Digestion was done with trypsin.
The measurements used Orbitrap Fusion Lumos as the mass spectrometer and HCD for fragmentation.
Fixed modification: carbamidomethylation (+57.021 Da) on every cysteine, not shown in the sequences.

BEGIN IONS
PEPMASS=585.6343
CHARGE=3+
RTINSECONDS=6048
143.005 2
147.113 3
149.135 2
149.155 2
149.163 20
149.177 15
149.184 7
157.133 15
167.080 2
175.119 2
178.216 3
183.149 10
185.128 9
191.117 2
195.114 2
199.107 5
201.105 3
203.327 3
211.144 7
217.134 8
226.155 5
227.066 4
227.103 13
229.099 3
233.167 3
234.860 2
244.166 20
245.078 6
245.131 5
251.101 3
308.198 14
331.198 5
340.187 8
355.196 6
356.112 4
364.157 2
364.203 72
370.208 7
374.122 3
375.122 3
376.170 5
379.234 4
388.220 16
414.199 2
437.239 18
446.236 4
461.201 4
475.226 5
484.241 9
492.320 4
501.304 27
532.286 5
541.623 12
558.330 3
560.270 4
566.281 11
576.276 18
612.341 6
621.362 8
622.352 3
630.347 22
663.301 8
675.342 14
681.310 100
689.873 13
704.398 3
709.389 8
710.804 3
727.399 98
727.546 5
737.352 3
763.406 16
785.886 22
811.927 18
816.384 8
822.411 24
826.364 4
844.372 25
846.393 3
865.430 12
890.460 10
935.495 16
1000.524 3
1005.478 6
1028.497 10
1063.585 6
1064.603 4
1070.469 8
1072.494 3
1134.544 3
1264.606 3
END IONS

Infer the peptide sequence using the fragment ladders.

Neutral mass 1753.881 Da (precursor m/z 585.6343, 3+).

From the C-terminus, the y series, with water plus one proton (19.018) as its origin:
y1 147.113: +128.095 = K
y2 244.166: +97.053 = P
y3 331.198: +87.032 = S
y4 388.220: +57.022 = G
y5 501.304: +113.084 = L/I
y6 630.347: +129.043 = E
y7 727.399: +97.052 = P
y8 890.460: +163.061 = Y
MH+ minus the last y ion: 864.43 = residues not identified by this step

b series (read from the N-terminus; start 1.007, a proton):
b2 185.128: +184.121 = a gap that fits A + L/I (order open)
b4 379.234: +194.106 = tentatively P + P
b5 492.320: +113.086 = L/I
b6 621.362: +129.042 = E
b8 865.430: +244.068 = a gap that fits D + E (order open)
b9 1028.497: +163.067 = Y

Putting the steps together: [184.121 Da][194.106 Da]LE[244.068 Da]YPELGSPK. This is not a full sequence. Read L as L or I.

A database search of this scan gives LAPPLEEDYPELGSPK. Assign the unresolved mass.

Gap 184.121 -> LA (184.121)
Gap 194.106 -> PP (194.106)
Gap 244.068 -> ED (244.070)
Total: 1753.877 Da calculated, 1753.881 Da from the precursor.

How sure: firm
Peak identities: 147.113 [y1]; 157.133 [a2]; 183.149 [internal PL-CO]; 185.128 [b2]; 195.114 [internal PP]; 199.107 [internal PE-CO]; 211.144 [internal PL]; 226.155 [y2-H2O]; 227.066 [internal ED-H2O]; 227.103 [internal PE]; 244.166 [y2]; 245.078 [internal ED]; 308.198 [internal PPL]; 331.198 [y3]; 340.187 [internal PLE]; 355.196 [y7-H2O^2+]; 356.112 [internal EED-H2O]; 364.203 [y7^2+]; 370.208 [y4-H2O]; 374.122 [internal EED]; 379.234 [b4]; 388.220 [y4]; 437.239 [internal PPLE]; 484.241 [internal PELGS]; 492.320 [b5]; 501.304 [y5]; 566.281 [internal PPLEE]; 612.341 [y6-H2O]; 621.362 [b6]; 630.347 [y6]; 681.310 [internal PPLEED]; 709.389 [y7-H2O]; 727.399 [y7]; 785.886 [y14^2+]; 865.430 [b8]; 890.460 [y8]; 1028.497 [b9]